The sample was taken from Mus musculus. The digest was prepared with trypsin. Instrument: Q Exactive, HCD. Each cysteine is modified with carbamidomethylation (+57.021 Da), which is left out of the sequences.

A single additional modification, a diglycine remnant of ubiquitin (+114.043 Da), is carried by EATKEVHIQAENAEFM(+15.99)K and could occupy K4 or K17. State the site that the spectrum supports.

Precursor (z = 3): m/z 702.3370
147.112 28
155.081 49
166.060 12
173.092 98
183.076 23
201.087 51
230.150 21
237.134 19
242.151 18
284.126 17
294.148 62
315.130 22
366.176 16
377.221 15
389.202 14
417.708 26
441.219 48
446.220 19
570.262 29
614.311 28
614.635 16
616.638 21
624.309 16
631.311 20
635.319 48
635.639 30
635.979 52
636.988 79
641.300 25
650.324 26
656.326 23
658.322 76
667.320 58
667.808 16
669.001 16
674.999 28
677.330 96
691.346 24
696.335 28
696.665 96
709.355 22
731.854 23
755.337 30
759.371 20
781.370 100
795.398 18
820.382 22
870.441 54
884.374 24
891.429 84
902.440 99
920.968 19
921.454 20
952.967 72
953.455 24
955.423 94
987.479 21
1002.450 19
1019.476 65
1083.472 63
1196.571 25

K4 is the site: EATK(+114.04)EVHIQAENAEFM(+15.99)K. Supporting ion data: y13++ at 781.370, y8 at 955.423 and y9 at 1083.472. Fit: K4, not K17.

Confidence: secure, 99%
Explained peaks: 147.112 -> y1, 173.092 -> a2, 183.076 -> b2-H2O, 201.087 -> b2, 230.150 -> y2-CH4SO, 237.134 -> int VH, 242.151 -> int IQ, 284.126 -> b3-H2O, 294.148 -> y2, 315.130 -> int AEN, 366.176 -> int EVH, 377.221 -> y3-CH4SO, 441.219 -> y3, 446.220 -> b7-H2O++, 570.262 -> y4, 635.319 -> y11-CH4SO++, 641.300 -> y5, 658.322 -> y11-H2O++, 667.320 -> y11++, 691.346 -> y6-CH4SO, 696.335 -> p-H2O+++, 696.665 -> p-NH3+++, 755.337 -> y6, 759.371 -> b13-H2O++, 781.370 -> y13++, 820.382 -> y7-CH4SO, 870.441 -> y14-CH4SO++, 884.374 -> y7, 891.429 -> b7-H2O, 902.440 -> y14++, 920.968 -> y15-CH4SO++, 952.967 -> y15++, 955.423 -> y8, 1019.476 -> y9-CH4SO, 1083.472 -> y9, 1196.571 -> y10